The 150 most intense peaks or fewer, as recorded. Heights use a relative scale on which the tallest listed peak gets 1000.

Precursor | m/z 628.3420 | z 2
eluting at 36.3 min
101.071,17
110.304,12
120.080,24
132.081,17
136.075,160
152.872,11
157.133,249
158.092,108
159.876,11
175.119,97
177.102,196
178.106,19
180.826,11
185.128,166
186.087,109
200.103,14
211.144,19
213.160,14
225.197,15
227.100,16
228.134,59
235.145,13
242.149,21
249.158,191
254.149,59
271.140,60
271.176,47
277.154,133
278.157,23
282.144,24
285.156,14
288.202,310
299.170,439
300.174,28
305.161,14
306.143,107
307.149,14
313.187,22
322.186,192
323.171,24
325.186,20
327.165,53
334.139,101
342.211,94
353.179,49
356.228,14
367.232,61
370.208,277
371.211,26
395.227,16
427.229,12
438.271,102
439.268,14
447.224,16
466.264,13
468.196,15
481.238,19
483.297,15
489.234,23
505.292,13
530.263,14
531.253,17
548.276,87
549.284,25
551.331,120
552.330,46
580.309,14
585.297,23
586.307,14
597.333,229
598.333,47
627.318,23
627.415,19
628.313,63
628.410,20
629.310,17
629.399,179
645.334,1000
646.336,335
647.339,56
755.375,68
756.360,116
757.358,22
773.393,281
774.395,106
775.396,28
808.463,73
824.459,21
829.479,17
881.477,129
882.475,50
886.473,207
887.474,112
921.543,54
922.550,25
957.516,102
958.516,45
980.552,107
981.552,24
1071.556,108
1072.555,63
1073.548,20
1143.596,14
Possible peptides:
1. ALNALQPPEFR | 99%
Modifications: none
Cleavages seen: 8 of 10
Measured neutral mass: 1254.669 Da
Assigned peaks: {"645.334": "y_5", "299.170": "b_3", "646.336": "y_5 isotope", "773.393": "y_6", "370.208": "b_4", "157.133": "a_2", "886.473": "y_7", "322.186": "y_2", "185.128": "b_2", "756.360": "y_6-NH3", "887.474": "y_7 isotope", "186.087": "int(NA)", "1071.556": "y_9", "158.092": "y_1-NH3", "774.395": "y_6 isotope", "957.516": "y_8", "175.119": "y_1", "342.211": "a_4", "548.276": "y_4", "755.375": "y_6-H2O", "1072.555": "y_9 isotope", "228.134": "int(LN)", "647.339": "y_5 2nd isotope", "353.179": "b_4-NH3", "271.176": "a_3", "958.516": "y_8 isotope", "300.174": "b_3 isotope", "775.396": "y_6 2nd isotope", "371.211": "b_4 isotope", "549.284": "y_4 isotope", "120.080": "imm F", "282.144": "b_3-NH3", "323.171": "y_5²⁺", "313.187": "int(ALQ)", "757.358": "y_6-NH3 isotope", "242.149": "int(LQ)", "531.253": "y_4-NH3", "101.071": "imm Q", "227.100": "int(PE)", "305.161": "y_2-NH3", "466.264": "b_5-NH3", "427.229": "int(NALQ)"}

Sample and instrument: Origin (species): Homo sapiens. Sample details: run type: fraction series; strain: HCCLM3; material: cells; health: hepatocellular carcinoma; method: Q Exactive, data-dependent LC-MS/MS. For these spectra the fragmentation method was HCD.